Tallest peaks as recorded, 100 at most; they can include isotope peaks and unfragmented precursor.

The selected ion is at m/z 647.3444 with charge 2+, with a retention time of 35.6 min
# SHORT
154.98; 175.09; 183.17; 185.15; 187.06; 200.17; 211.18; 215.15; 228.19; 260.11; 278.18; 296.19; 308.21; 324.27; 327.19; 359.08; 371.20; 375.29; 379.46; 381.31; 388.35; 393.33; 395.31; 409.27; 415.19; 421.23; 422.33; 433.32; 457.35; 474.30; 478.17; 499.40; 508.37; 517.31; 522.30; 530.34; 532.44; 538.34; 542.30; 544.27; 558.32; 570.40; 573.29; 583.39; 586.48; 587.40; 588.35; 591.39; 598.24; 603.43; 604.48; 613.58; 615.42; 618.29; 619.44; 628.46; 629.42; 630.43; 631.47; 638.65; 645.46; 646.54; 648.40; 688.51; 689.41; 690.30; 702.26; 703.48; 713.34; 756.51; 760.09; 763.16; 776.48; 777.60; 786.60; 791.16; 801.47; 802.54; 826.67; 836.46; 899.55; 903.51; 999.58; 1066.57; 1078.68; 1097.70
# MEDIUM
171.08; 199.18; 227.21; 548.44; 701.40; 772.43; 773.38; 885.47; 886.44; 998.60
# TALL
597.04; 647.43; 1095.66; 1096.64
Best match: TPPLIAYYAER, 0.99
Molecular formula: C61H92N14O17
Calculated mass: 1292.6765 Da
Mass error: -1.7 ppm
Matched intensity: 58%
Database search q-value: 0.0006
Measured neutral mass: 1292.674 Da
Annotation:
171.08: a2
175.09: y1
199.18: b2
278.18: b3-H2O
296.19: b3
375.29: y3
381.31: a4
409.27: b4
522.30: b5
538.34: y4
548.44: y9++
597.04: y10++
701.40: y5
702.26: y5 13C
756.51: b7
772.43: y6
773.38: y6 13C
885.47: y7
886.44: y7 13C
998.60: y8
999.58: y8 13C
1095.66: y9
1096.64: y9 13C

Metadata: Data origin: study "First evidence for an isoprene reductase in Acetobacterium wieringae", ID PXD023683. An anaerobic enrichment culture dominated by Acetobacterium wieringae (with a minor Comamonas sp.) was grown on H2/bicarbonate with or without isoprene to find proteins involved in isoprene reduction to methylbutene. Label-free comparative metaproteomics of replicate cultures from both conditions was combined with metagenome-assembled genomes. Sample details: organism: enrichment culture (Acetobacterium wieringae and Comamonas sp.); material: cells; medium: H2/bicarbonate minimal medium; treatment: no isoprene; time: 10 days. Proteins were cut into peptides with trypsin. These are HCD spectra acquired on Orbitrap Fusion Lumos. Fragments were measured at unit resolution, so match them within 0.5 m/z.